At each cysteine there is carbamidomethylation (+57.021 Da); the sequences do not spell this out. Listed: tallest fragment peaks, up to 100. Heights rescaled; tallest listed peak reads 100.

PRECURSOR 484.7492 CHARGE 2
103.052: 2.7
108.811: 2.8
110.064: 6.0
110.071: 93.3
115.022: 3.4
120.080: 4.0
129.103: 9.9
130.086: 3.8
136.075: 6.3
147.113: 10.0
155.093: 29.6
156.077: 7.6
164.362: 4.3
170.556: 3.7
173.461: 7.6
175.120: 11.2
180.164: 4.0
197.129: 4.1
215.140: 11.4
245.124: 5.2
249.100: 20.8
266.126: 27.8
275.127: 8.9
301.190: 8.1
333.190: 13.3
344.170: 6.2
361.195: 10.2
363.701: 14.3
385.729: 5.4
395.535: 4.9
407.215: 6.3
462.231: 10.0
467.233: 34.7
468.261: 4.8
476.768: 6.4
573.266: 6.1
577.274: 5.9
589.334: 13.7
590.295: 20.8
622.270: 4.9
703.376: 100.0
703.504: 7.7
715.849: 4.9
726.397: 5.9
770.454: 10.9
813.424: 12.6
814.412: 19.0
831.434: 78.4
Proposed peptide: HQLQEASR
ID confidence: confident
Mods: none
Theoretical neutral mass: 967.4835 Da
Mass error: +0.3 ppm
Cleavages seen: 6 of 7
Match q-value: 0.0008
Protein's organism: Homo sapiens
Fragment assignments: {"imm. H": 110.071, "y1+": 175.120, "y2-NH3+": 245.124, "b2-NH3+": 249.100, "b2+": 266.126, "y3+": 333.190, "b3-H2O+": 361.195, "y7-H2O++": 407.215, "y4+": 462.231, "y5-NH3+": 573.266, "y5+": 590.295, "y6+": 703.376, "y7-H2O+": 813.424, "y7-NH3+": 814.412, "y7+": 831.434}

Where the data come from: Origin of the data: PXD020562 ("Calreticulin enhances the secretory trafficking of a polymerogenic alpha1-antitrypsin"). The sample originates from Homo sapiens. Sample details: strain: Huh7.5; material: hepatoma cells; treatment: transfected with eYFP-ATZ; extract: GFP-Trap pull-down of eYFP-ATZ. Digest: trypsin. Precursor fragmentation: HCD.